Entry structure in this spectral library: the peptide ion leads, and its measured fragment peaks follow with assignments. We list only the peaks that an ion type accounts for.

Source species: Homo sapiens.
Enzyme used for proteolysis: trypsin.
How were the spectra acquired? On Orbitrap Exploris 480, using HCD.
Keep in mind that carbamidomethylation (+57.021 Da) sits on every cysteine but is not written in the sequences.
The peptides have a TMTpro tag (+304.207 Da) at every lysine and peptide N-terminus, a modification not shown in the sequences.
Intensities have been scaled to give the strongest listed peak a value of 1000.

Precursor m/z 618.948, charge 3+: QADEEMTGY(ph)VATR
102.055[1000] (Imm-E), 104.053[866] (Imm-M), 746.324[669] (y6), 877.423[573] (b5), 847.372[503] (y7),
433.274[490] (b1), 175.119[398] (y1), 748.381[394] (b4), 347.205[321] (y3), 216.043[258] (Imm-Y(ph)),
504.311[207] (b2), 446.273[192] (y4), 689.303[185] (y5), 402.107[172] (int(TGY(ph))), 276.167[172] (y2),
301.059[157] (int(GY(ph))), 979.415[123] (y8 M+1), 305.215[123] (cleaved tag), 849.430[117] (a5), 978.413[111] (y8),
241.083[98] (int(EE-H2O)), 259.093[90] (int(EE)), 136.076[89] (Imm-Y), 424.190[89] (y7²⁺), 112.087[87] (Imm-R-NH3),
720.386[86] (a4), 205.101[84] (int(MT-CO)), 373.666[73] (y6²⁺), 159.077[71] (int(TG)), 273.064[68] (int(GY(ph)-CO)),
960.402[65] (y8-H2O), 316.115[64] (int(ADE)), 487.285[62] (b2-NH3), 187.072[59] (int(AD)), 400.128[56] (int(GY(ph)V)),
245.077[55] (int(DE)), 501.176[55] (int(TGY(ph)V)), 829.360[53] (y7-H2O), 233.096[49] (int(MT))
Probability: 99%

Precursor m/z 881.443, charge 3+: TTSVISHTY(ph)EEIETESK
816.876[1000] (b11²⁺), 110.071[917] (Imm-H), 897.484[529] (y5), 875.437[520] (parent-H2O³⁺), 937.939[472] (b13²⁺),
893.525[463] (b6), 768.441[459] (y4), 752.356[454] (b10²⁺), 566.320[397] (b8²⁺), 806.493[390] (b5),
136.076[370] (Imm-Y), 538.352[342] (y2), 873.419[295] (b12²⁺), 693.410[262] (b4), 1010.569[254] (y6),
451.320[217] (y1), 1612.733[212] (y10), 875.516[182] (b6-H2O), 594.342[179] (b3), 875.397[172] (y11²⁺),
687.836[162] (b9²⁺), 678.830[149] (b9-H2O²⁺)
Probability: 99%

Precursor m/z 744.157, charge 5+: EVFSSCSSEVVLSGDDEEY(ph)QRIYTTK
120.081[1000] (Imm-F), 533.325[854] (b2), 1044.975[750] (y14²⁺), 680.393[727] (b3), 1001.459[419] (y13²⁺),
1101.518[377] (b7), 793.400[354] (y9²⁺), 728.879[325] (y8²⁺), 767.425[294] (b4), 854.457[283] (b5),
434.256[263] (b1), 136.076[241] (Imm-Y), 451.319[229] (y1), 915.433[223] (y11²⁺), 653.414[218] (y3),
972.949[207] (y12²⁺), 836.446[200] (b5-H2O), 552.367[192] (y2), 848.917[181] (y10-H2O²⁺), 749.414[172] (b4-H2O),
857.921[159] (y10²⁺), 1151.051[157] (y16²⁺), 1035.969[152] (y14-H2O²⁺), 607.365[144] (y7²⁺), 102.055[143] (Imm-E),
199.071[141] (int(SE-H2O)), 217.082[138] (int(SE)), 1093.013[129] (y15-NH3²⁺), 816.478[125] (y4), 403.183[113] (int(SSEV)),
784.396[107] (y9-H2O²⁺), 305.215[104] (cleaved tag), 171.149[102] (int(VV-CO)), 260.088[96] (int(SGD)), 216.042[88] (Imm-Y(ph)),
1317.596[87] (b9), 316.151[86] (int(SEV)), 1014.488[83] (b6), 464.145[82] (int(CSSE)), 145.061[82] (int(SG)),
304.114[78] (int(SSE)), 201.123[77] (int(LS)), 199.144[73] (int(VV))
Probability: 95%